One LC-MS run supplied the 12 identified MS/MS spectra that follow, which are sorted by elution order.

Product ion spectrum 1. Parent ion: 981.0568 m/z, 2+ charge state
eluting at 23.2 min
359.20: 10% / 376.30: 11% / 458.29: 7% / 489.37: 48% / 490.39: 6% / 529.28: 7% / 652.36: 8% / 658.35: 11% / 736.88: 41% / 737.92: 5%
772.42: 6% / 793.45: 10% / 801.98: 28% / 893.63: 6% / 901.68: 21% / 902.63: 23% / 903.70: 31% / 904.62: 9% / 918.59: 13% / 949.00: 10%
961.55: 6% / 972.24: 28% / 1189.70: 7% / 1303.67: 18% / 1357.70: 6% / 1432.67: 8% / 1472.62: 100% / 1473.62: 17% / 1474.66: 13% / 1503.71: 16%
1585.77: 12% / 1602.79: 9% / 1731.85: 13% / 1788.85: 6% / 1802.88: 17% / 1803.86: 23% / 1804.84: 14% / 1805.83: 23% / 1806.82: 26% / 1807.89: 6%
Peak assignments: 359.20 -> b1, 376.30 -> y1, 458.29 -> b2, 489.37 -> y2, 490.39 -> y2 isotope, 529.28 -> b3, 652.36 -> y6^2, 658.35 -> b4, 736.88 -> b8^2, 772.42 -> b5, 801.98 -> y9^2, 961.55 -> y4, 972.24 -> p-H2O^2, 1189.70 -> y5, 1303.67 -> y6, 1357.70 -> b7, 1432.67 -> y7, 1472.62 -> b8, 1473.62 -> b8 isotope, 1503.71 -> y8, 1585.77 -> b9, 1602.79 -> y9
Best match: [TMT6plex]-EVAENC[Nethylmaleimide]K[TMT6plex]DIK[TMT6plex]
Probability correct: 99%
Bond coverage: 9 of 9
From protein: Isocitrate dehydrogenase [NAD] subunit alpha, mitochondrial (Idh3a, Q9D6R2)
Order taken from the database: none

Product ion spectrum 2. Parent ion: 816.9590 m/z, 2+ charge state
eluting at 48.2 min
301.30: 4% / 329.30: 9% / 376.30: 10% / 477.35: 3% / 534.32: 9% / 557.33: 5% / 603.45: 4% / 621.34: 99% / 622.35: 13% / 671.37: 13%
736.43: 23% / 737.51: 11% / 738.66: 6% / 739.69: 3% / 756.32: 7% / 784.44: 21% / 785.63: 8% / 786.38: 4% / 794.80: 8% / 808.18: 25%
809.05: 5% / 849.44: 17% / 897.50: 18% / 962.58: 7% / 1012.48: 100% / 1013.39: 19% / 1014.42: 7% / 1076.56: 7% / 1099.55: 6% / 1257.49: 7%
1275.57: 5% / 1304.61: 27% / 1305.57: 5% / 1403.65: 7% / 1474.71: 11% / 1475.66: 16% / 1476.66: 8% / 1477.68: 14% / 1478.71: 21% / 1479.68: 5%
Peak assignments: 301.30 -> a1, 329.30 -> b1, 376.30 -> y1, 477.35 -> y2, 534.32 -> y3, 557.33 -> b2, 603.45 -> y4-H2O, 621.34 -> y4, 622.35 -> y4 isotope, 671.37 -> b3, 736.43 -> y5, 737.51 -> y5 isotope, 756.32 -> a4, 784.44 -> b4, 785.63 -> b4 isotope, 808.18 -> p-H2O^2, 849.44 -> y6, 897.50 -> b5, 962.58 -> y7, 1012.48 -> b6, 1013.39 -> b6 isotope, 1076.56 -> y8, 1099.55 -> b7, 1257.49 -> b9, 1304.61 -> y9, 1305.57 -> y9 isotope
Best match: [TMT6plex]-VC[Nethylmaleimide]NLIDSGTK[TMT6plex]
Probability correct: 99%
Bond coverage: 9 of 9
From protein: Methylmalonate-semialdehyde/malonate-semialdehyde dehydrogenase [acylating], mitochondrial (Aldh6a1, Q9EQ20)
Order taken from the database: none

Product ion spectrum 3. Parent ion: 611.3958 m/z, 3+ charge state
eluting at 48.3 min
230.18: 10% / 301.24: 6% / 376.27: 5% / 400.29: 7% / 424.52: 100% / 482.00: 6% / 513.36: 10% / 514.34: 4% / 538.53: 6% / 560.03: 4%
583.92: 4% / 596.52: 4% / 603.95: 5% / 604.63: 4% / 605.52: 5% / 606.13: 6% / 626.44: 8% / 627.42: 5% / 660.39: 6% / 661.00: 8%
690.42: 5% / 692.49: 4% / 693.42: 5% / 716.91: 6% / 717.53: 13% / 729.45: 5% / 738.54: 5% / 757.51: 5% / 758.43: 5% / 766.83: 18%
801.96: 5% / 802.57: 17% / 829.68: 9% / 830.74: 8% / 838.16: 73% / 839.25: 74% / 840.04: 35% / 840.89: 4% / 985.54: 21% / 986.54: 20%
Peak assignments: 301.24 -> b1, 376.27 -> y1, 400.29 -> b2, 424.52 -> y3^2, 482.00 -> y4^2, 513.36 -> b3, 514.34 -> b3 isotope, 538.53 -> y5^2, 603.95 -> y6^2, 626.44 -> b4, 660.39 -> y7^2, 716.91 -> y8^2, 757.51 -> b5, 766.83 -> y9^2, 829.68 -> y3-H2O, 985.54 -> b7
Best match: [TMT6plex]-AVLIMLDNK[TMT6plex]K[TMT6plex]
Probability correct: 99%
Bond coverage: 8 of 9
From protein: ER membrane protein complex subunit 9 (Emc9, Q9DB76)
Order taken from the database: N8-K9

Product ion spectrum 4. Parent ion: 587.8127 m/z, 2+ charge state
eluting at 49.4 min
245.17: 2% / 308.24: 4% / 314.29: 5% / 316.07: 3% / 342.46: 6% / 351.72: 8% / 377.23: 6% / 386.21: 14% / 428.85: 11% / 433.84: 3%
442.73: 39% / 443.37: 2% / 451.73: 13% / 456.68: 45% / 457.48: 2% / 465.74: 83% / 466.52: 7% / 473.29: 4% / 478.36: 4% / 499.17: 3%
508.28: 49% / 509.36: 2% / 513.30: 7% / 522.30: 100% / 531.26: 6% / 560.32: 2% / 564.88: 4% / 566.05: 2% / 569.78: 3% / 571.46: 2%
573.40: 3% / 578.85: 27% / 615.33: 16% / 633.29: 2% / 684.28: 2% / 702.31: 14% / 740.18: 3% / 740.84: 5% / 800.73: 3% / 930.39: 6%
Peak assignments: 245.17 -> y2, 377.23 -> b1, 465.74 -> b5^2, 473.29 -> y3, 478.36 -> b2, 522.30 -> b6^2, 560.32 -> y4, 578.85 -> p-H2O^2, 615.33 -> b3, 684.28 -> b4-H2O, 702.31 -> b4, 930.39 -> b5
Best match: [TMT6plex]-FTHSC[Nethylmaleimide]LL
Probability correct: 99%
Bond coverage: 6 of 6
From protein: Asparaginyl-tRNA synthetase (Nars2, Q8BGV0)
Order taken from the database: none

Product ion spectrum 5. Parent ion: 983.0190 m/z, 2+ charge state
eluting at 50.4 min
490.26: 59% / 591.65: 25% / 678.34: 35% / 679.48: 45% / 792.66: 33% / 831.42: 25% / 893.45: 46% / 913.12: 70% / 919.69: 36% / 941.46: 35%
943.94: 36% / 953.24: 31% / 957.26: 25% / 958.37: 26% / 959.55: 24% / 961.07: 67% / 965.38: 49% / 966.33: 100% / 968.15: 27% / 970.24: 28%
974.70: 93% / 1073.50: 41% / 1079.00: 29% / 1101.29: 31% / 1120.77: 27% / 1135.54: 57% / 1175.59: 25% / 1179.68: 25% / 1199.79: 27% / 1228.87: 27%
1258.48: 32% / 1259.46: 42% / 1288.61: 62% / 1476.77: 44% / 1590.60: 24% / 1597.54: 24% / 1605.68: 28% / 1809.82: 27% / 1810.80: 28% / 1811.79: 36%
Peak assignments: 490.26 -> y2 or b2, 678.34 -> y4, 831.42 -> b4, 1073.50 -> b6
Best match: [TMT6plex]-MEC[Nethylmaleimide]LNQTLSTNK[TMT6plex]
Probability correct: 90%
Bond coverage: 3 of 11
From protein: Protein ABHD18 (Abhd18, Q8C1A9)
Order taken from the database: M1-L4, N5-Q6, T7-L8, S9-K12

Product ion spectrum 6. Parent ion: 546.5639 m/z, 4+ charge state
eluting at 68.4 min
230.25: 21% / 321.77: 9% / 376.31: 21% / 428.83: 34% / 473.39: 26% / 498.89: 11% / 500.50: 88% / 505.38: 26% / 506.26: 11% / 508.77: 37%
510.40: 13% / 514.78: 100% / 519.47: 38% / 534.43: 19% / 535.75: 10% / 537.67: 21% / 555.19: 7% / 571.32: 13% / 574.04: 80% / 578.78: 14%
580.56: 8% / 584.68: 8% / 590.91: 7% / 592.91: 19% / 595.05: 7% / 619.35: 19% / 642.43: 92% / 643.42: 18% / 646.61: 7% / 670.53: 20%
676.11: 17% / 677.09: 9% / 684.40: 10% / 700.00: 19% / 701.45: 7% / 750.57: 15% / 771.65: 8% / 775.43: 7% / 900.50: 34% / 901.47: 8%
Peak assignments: 321.77 -> y5^2, 428.83 -> y8^3, 500.50 -> y6^2, 510.40 -> b6-H2O^2, 514.78 -> b8^3, 519.47 -> b6^2, 571.32 -> b2, 574.04 -> y7^2, 592.91 -> b7^2, 642.43 -> y5, 643.42 -> y5 isotope, 670.53 -> b12^3, 684.40 -> b3, 700.00 -> y9^2, 750.57 -> y10^2, 771.65 -> b8^2, 900.50 -> b5, 901.47 -> b5 isotope
Best match: [TMT6plex]-IC[Nethylmaleimide]LTDHFK[TMT6plex]PLWAR
Probability correct: 99%
Bond coverage: 8 of 12
From protein: Ubiquitin-fold modifier-conjugating enzyme 1 (Ufc1, Q9CR09)
Order taken from the database: I1-C2, P9-A12

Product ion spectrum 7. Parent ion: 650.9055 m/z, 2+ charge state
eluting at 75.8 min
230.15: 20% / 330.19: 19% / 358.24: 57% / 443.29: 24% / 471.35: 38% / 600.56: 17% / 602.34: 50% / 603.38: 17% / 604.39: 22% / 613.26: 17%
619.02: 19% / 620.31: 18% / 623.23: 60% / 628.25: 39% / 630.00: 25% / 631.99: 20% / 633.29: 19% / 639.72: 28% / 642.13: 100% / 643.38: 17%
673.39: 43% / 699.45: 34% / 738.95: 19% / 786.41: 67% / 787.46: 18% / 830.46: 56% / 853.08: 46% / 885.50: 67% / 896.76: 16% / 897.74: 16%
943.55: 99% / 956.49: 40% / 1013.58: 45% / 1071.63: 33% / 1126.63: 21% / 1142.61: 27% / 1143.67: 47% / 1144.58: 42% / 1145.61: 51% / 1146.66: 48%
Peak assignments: 330.19 -> a1, 358.24 -> b1, 443.29 -> a2, 471.35 -> b2, 602.34 -> b3, 603.38 -> b3 isotope, 628.25 -> y6, 642.13 -> p-H2O^2, 673.39 -> b4, 699.45 -> y7, 786.41 -> b5, 787.46 -> b5 isotope, 830.46 -> y8, 885.50 -> b6, 943.55 -> y9, 956.49 -> b7, 1013.58 -> b8, 1126.63 -> b9
Best match: [TMT6plex]-QLMALVAGLR
Probability correct: 99%
Bond coverage: 9 of 9
From protein: Peroxisomal ATPase PEX1 (Pex1, Q5BL07)
Order taken from the database: none

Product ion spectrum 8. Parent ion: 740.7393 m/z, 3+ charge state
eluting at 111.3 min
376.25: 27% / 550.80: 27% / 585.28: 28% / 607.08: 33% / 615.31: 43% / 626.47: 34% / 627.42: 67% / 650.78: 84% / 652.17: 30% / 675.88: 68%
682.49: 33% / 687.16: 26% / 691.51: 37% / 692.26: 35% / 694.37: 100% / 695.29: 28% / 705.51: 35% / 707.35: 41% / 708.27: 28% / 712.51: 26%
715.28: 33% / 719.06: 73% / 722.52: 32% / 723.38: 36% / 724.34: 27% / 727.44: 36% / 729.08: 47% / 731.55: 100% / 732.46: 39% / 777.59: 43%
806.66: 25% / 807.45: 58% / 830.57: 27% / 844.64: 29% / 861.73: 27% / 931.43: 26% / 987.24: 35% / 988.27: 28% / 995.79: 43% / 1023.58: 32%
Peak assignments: 550.80 -> b7^2, 615.31 -> b8^2, 650.78 -> b9^2, 694.37 -> y6, 695.29 -> y6 isotope, 707.35 -> b10^2, 807.45 -> y7, 844.64 -> y15-H2O^2, 987.24 -> b6, 988.27 -> b6 isotope, 1023.58 -> b16^2
Best match: [TMT6plex]-GC[Nethylmaleimide]SEQQLEAILGIVHLR
Probability correct: 90%
Bond coverage: 7 of 16
From protein: ATP-binding cassette sub-family D member 1 (Abcd1, P48410)
Order taken from the database: G1-Q6, G12-L16

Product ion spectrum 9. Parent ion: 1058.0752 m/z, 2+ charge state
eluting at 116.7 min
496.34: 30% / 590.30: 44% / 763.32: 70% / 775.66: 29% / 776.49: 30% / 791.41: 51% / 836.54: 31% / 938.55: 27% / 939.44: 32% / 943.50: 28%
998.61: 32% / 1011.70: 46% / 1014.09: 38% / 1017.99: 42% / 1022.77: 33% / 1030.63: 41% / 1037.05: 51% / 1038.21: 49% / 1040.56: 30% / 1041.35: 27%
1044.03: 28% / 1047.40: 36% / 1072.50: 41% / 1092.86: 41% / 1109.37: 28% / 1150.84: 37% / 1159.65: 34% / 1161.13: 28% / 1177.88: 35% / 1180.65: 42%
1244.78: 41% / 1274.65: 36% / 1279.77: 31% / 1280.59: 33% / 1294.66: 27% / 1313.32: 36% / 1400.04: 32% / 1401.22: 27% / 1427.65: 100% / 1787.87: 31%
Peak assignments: 590.30 -> b3, 763.32 -> y10^2, 775.66 -> y5, 836.54 -> b5, 938.55 -> y6, 1159.65 -> b7-H2O, 1279.77 -> y8
Best match: [TMT6plex]-VFNVFC[Nethylmaleimide]LYGNVEK[TMT6plex]
Probability correct: 90%
Bond coverage: 4 of 12
From protein: Heterogeneous nuclear ribonucleoprotein L (Hnrnpl, Q8R081)
Order taken from the database: V1-N3, V4-F5, C6-L7, G9-K13

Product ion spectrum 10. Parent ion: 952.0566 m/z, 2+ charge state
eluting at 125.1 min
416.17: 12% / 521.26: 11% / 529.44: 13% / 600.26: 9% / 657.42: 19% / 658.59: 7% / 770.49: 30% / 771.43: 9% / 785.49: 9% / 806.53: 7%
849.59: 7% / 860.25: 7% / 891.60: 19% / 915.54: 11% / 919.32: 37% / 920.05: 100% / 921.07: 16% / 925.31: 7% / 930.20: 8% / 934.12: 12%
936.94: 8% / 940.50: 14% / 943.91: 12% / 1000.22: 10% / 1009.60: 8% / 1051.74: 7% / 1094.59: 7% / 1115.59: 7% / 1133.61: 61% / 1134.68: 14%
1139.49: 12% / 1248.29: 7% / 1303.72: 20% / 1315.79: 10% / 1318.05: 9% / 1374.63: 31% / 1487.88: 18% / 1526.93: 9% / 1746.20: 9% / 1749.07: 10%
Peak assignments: 416.17 -> b1, 529.44 -> b2, 600.26 -> b3, 657.42 -> b4, 658.59 -> b4 isotope, 770.49 -> b5, 771.43 -> b5 isotope, 849.59 -> b6-H2O, 1115.59 -> y10-H2O, 1133.61 -> y10, 1134.68 -> y10 isotope, 1303.72 -> y12, 1374.63 -> y13, 1487.88 -> y14
Best match: [TMT6plex]-WLAGLPLQLSYLGSR
Probability correct: 90%
Bond coverage: 5 of 14
From protein: Testis-expressed protein 10 (Tex10, Q3URQ0)
Order taken from the database: P6-R15

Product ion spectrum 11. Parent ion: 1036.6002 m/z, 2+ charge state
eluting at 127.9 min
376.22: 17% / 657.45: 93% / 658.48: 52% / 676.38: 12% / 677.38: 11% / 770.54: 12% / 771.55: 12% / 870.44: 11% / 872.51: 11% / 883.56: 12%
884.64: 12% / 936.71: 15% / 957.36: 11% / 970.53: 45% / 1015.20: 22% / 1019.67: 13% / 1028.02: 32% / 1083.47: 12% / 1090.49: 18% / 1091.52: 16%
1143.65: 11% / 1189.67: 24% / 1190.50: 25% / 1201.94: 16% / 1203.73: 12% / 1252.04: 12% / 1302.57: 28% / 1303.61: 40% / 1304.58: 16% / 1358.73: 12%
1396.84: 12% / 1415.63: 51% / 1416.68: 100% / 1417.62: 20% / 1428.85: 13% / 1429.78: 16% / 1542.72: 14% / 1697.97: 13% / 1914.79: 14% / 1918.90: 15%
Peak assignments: 376.22 -> y1, 657.45 -> y4, 658.48 -> y4 isotope, 676.38 -> b4, 770.54 -> y5, 883.56 -> y6, 1028.02 -> p-H2O^2, 1090.49 -> b7, 1189.67 -> b8, 1302.57 -> b9, 1396.84 -> y10, 1415.63 -> b10
Best match: [TMT6plex]-FGLEGC[Nethylmaleimide]EVLIPALK[TMT6plex]
Probability correct: 90%
Bond coverage: 6 of 13
From protein: 2-oxoglutarate dehydrogenase complex component E1 (Ogdh, Q60597)
Order taken from the database: F1-E4, G5-E7, P11-L13

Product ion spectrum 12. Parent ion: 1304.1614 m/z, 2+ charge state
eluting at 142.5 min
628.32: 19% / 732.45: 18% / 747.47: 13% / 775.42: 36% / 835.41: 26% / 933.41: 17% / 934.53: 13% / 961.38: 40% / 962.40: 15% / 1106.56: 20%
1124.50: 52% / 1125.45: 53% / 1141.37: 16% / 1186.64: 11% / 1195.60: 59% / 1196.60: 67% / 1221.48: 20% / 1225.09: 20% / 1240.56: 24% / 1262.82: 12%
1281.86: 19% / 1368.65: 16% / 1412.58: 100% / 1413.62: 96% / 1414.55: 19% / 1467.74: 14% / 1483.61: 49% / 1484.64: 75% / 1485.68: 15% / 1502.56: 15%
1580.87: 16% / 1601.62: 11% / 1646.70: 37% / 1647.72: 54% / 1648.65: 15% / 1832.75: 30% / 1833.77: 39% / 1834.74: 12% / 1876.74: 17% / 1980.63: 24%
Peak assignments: 628.32 -> b4, 732.45 -> y3, 747.47 -> a5, 775.42 -> b5, 933.41 -> a6, 961.38 -> b6, 962.40 -> b6 isotope, 1106.56 -> b7-H2O, 1124.50 -> b7, 1186.64 -> y6, 1195.60 -> b8, 1412.58 -> y8, 1413.62 -> y8 isotope, 1483.61 -> y9, 1646.70 -> y10, 1832.75 -> y11, 1833.77 -> y11 isotope
Best match: [TMT6plex]-DSPVFWYAPEC[Nethylmaleimide]LIQC[Nethylmaleimide]K[TMT6plex]
Probability correct: 90%
Bond coverage: 7 of 15
From protein: Tyrosine-protein kinase JAK1 (Jak1, P52332)
Order taken from the database: D1-V4, P9-E10, C11-I13, Q14-K16

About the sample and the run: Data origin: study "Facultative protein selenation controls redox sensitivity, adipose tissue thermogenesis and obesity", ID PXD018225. The sample was obtained from Mus musculus. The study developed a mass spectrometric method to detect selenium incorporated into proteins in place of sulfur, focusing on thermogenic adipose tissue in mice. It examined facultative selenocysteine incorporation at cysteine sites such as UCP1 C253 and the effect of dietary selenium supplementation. Tissue homogenized with TCEP and iodoacetamide or NEM alkylation, LysC/trypsin digestion, C18 SPE; nanoLC C18 180 min gradient, data-dependent MS/MS on Orbitrap (Fusion/Velos), some experiments with TMT SPS-MS3 quantitation. Digested with trypsin. Fragmentation by CID; spectra measured on LTQ Orbitrap Velos. Low-resolution MS/MS; allow 0.5 m/z on fragment masses.